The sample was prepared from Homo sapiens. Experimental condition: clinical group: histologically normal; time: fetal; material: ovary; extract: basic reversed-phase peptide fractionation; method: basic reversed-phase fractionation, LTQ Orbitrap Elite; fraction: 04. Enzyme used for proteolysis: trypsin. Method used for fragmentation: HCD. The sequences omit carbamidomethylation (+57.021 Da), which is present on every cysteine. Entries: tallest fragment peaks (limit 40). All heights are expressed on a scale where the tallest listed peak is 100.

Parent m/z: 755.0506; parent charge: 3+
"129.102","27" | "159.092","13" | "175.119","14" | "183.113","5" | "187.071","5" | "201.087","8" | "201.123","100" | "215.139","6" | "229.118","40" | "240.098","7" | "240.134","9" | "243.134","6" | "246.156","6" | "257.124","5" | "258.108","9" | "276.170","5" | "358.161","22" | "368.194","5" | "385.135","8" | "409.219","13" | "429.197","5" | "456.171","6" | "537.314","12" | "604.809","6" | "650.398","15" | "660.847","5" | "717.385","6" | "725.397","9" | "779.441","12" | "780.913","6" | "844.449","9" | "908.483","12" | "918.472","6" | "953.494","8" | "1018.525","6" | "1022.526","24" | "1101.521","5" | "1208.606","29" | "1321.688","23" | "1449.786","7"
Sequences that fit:
1. DLEAEQQKLWNEELKYAR (99%)
PTMs: none
Elemental formula: C100H155N27O33
Calculated mass: 2262.1281 Da
Protein match: Kinetochore protein NDC80 homolog (NDC80, O14777)
Protein positions: 386-403
Precursor neutral mass: 2262.130 Da
Order not shown by the fragments: D1-L2, E5-Q7
Interpreted peaks: 159.092 is immonium W; 175.119 is y1; 201.087 is EA internal; 201.123 is a2; 215.139 is LE-CO internal; 229.118 is b2; 240.098 is EQ-H2O internal; 243.134 is LE internal; 246.156 is y2; 257.124 is QQ internal; 258.108 is EQ internal; 358.161 is b3; 409.219 is y3; 429.197 is b4; 537.314 is y4; 604.809 is y9²⁺; 650.398 is y5; 725.397 is y11²⁺; 779.441 is y6; 780.913 is y12-NH3²⁺; 844.449 is y13-H2O²⁺; 908.483 is y7; 953.494 is y15²⁺; 1022.526 is y8; 1208.606 is y9; 1321.688 is y10; 1449.786 is y11